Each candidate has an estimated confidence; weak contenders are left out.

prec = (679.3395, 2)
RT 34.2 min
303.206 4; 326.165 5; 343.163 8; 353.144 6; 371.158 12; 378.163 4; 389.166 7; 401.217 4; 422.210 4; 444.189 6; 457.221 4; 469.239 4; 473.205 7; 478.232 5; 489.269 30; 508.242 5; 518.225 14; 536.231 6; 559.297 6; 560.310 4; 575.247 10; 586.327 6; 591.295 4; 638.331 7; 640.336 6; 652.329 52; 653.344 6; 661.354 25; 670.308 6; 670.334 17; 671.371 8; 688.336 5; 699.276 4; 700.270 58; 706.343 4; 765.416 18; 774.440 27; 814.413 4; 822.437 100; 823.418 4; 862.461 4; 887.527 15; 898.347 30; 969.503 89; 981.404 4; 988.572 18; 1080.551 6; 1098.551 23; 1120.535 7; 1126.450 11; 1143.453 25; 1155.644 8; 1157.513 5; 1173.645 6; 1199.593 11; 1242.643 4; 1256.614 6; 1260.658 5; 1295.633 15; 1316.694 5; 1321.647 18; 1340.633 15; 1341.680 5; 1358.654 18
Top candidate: TGTEFGIYGQ(+0.98)GVK
P(correct): 0.95
Elemental formula: C61H92N14O21
Bonds covered: 9 of 12
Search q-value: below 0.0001
Neutral mass: 1356.664 Da
Order not fixed by the main ion series: G9-Q10, G11-K13
Explained peaks:
303.206 4 (y3); 326.165 5 (unassigned); 343.163 8 (int(GQ(+0.98)GV)); 353.144 6 (unassigned); 371.158 12 (b4-H2O); 378.163 4 (int(TEF)); 389.166 7 (b4); 401.217 4 (unassigned); 422.210 4 (unassigned); 444.189 6 (unassigned); 457.221 4 (unassigned); 469.239 4 (unassigned); 473.205 7 (unassigned); 478.232 5 (unassigned); 489.269 30 (y5); 508.242 5 (a5); 518.225 14 (b5-H2O); 536.231 6 (b5); 559.297 6 (unassigned); 560.310 4 (unassigned); 575.247 10 (b6-H2O); 586.327 6 (unassigned); 591.295 4 (y11-H2O++); 638.331 7 (unassigned); 640.336 6 (unassigned); 652.329 52 (y6); 653.344 6 (unassigned); 661.354 25 (unassigned); 670.308 6 (unassigned); 670.334 17 (parent-H2O++); 671.371 8 (unassigned); 688.336 5 (b7-H2O); 699.276 4 (unassigned); 700.270 58 (unassigned); 706.343 4 (b7); 765.416 18 (y7); 774.440 27 (unassigned); 814.413 4 (unassigned); 822.437 100 (y8); 823.418 4 (unassigned); 862.461 4 (unassigned); 887.527 15 (unassigned); 898.347 30 (unassigned); 969.503 89 (y9); 981.404 4 (unassigned); 988.572 18 (unassigned); 1080.551 6 (y10-H2O); 1098.551 23 (y10); 1120.535 7 (unassigned); 1126.450 11 (unassigned); 1143.453 25 (unassigned); 1155.644 8 (unassigned); 1157.513 5 (unassigned); 1173.645 6 (unassigned); 1199.593 11 (y11); 1242.643 4 (unassigned); 1256.614 6 (y12); 1260.658 5 (unassigned); 1295.633 15 (unassigned); 1316.694 5 (unassigned); 1321.647 18 (unassigned); 1340.633 15 (unassigned); 1341.680 5 (unassigned); 1358.654 18 (unassigned)

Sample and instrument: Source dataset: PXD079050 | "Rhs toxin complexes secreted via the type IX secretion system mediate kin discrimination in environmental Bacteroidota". The origin of the sample is Chryseobacterium nematophagum. The sample: material: culture supernatant (secreted proteins); genotype: wild type; time: overnight culture; extract: TCA precipitation. Digestion protease: trypsin. Instrument for these spectra: timsTOF HT.